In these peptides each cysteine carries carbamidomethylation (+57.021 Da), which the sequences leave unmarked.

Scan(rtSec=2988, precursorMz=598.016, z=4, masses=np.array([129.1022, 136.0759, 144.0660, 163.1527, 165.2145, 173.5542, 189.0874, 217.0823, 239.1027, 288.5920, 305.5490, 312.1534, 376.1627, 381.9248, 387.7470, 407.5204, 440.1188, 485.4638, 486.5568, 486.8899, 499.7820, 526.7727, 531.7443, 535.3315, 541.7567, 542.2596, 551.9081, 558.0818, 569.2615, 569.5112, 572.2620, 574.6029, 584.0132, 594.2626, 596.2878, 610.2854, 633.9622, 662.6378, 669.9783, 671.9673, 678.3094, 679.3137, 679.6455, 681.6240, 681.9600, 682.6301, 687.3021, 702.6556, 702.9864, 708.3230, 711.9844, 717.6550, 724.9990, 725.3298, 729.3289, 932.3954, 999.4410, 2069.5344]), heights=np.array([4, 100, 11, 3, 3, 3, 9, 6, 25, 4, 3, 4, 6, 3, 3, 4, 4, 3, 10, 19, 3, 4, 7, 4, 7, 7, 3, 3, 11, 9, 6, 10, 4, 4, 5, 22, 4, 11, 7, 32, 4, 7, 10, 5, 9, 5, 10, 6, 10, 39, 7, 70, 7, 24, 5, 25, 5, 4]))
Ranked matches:
  DTLERDSDGSFRARDYEHYG: good
Modified residues: none; Elemental formula: C100H145N31O38; Bonds covered: 7 of 19; Protein: Reticulocalbin-3 (LOC113501104, A0A7E5WB83); Protein positions: 33-52; Measured neutral mass: 2388.035 Da; Residues whose order the peaks leave open: E4-D8, G9-D15, Y16-E17, Y19-G20
Fragment matches: y_2 +YG (239.1027); y_3 +H (376.1627); y_12++ (729.3289); y_12+++ (486.5568); y_17+++ (687.3021); y_18+++ +L (724.9990); y_19++++ +T (569.2615); b_2 +DT (217.0823); b_8 (932.3954); b_15+++ (574.6029); b_17+++ +YE (671.9673); b_18+++ +H (717.6550); b_3-H2O (312.1534); a_2 (189.0874); immonium Y (136.0759); y_19++++ iso1 (569.5112)

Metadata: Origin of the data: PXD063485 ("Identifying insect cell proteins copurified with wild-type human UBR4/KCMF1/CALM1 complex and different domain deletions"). Sampled organism(s): Trichoplusia ni. Recorded for this sample: strain: High Five cells; material: purified recombinant human UBR4/KCMF1/CALM1 complex with copurified insect proteins; extract: HisTrap affinity and size-exclusion purification. Peptides were generated by digestion with Asp-N. Instrument: Orbitrap Exploris 480; fragmentation: HCD.